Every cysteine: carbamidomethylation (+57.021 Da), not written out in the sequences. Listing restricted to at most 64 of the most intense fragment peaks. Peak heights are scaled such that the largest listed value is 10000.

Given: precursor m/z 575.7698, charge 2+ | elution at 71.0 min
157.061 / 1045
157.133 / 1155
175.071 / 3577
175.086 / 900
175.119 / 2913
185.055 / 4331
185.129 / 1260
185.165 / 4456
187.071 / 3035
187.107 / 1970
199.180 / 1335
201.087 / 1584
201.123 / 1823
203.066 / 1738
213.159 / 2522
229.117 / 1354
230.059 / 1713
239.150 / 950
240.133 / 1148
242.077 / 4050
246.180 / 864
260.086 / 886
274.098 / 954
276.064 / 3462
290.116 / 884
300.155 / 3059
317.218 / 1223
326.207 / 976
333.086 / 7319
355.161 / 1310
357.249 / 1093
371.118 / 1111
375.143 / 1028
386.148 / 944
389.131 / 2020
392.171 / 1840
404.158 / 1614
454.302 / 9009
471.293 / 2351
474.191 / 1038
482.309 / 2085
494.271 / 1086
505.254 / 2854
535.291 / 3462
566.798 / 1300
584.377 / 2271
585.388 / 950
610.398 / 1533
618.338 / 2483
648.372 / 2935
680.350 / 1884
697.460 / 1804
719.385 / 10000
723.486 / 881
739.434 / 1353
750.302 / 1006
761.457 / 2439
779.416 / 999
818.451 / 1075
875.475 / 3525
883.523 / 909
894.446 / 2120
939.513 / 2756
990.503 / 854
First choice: CDGVTLLCGR (uncertain, 50%); alternatively CDGVTLICGR (uncertain, 50%)
Mass alone cannot separate the I and L versions.
Marked peaks for the first candidate: 175.119 is y_1, 276.064 is b_2, 333.086 is b_3, 375.143 is y_3-NH3, 392.171 is y_3, 505.254 is y_4, 618.338 is y_5, 719.385 is y_6, 818.451 is y_7, 875.475 is y_8, 990.503 is y_9
Another precursor seems to contribute: DSGELIAM(ox)AVK/2 at m/z 575.29, with 203.066 is b_2, 246.180 is y_2, 260.086 is b_3, 317.218 is y_3, 389.131 is b_4, 535.291 is y_5, 648.372 is y_6, 761.457 is y_7

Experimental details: Organisms in this study: Alteromonas macleodii and Ruegeria pomeroyi DSS-3. Recorded for this sample: strain: DSS-3; material: cells; medium: acetate. Digestion of the proteins employed trypsin. Recorded on Orbitrap Fusion.